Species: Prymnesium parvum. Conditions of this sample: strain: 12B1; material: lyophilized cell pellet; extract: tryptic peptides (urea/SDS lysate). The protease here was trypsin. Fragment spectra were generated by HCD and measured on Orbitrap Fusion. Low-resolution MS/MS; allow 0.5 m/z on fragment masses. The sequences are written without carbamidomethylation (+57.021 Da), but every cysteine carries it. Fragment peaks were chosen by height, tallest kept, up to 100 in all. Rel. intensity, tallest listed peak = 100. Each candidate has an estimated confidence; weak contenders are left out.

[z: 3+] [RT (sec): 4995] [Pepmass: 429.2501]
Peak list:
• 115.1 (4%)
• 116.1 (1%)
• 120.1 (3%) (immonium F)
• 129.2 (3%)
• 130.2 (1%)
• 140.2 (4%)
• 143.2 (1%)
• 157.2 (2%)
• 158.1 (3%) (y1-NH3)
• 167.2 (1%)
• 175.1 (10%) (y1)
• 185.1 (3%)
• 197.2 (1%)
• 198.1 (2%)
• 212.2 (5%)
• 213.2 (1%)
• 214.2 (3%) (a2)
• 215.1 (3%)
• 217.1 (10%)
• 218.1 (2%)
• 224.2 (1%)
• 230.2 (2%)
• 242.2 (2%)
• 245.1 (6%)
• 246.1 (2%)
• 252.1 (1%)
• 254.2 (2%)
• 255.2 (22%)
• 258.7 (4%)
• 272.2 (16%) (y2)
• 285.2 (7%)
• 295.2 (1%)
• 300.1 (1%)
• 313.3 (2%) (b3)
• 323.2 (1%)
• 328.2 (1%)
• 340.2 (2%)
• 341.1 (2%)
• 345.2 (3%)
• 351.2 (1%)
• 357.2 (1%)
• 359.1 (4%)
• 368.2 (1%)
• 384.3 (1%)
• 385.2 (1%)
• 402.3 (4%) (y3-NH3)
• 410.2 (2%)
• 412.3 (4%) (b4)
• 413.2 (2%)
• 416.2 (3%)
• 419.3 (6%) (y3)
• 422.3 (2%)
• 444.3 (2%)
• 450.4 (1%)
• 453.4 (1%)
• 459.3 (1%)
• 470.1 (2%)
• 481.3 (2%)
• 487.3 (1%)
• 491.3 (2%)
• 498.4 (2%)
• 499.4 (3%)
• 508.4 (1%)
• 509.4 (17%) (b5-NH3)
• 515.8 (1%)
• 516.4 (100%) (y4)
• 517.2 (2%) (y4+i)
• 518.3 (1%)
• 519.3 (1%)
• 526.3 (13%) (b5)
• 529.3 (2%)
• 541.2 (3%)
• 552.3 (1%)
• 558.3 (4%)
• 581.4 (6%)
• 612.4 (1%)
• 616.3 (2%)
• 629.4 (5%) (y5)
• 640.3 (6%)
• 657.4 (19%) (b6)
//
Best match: KLAVNMIPFPR
Est. probability: 0.99
Also possible: none close
PTMs: none
Elemental formula: C60H100N16O13S
Precursor error: -7.1 ppm
Share of listed intensity explained: 54%
Bonds covered: 8 of 10
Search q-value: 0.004
Observed mass: 1284.728 Da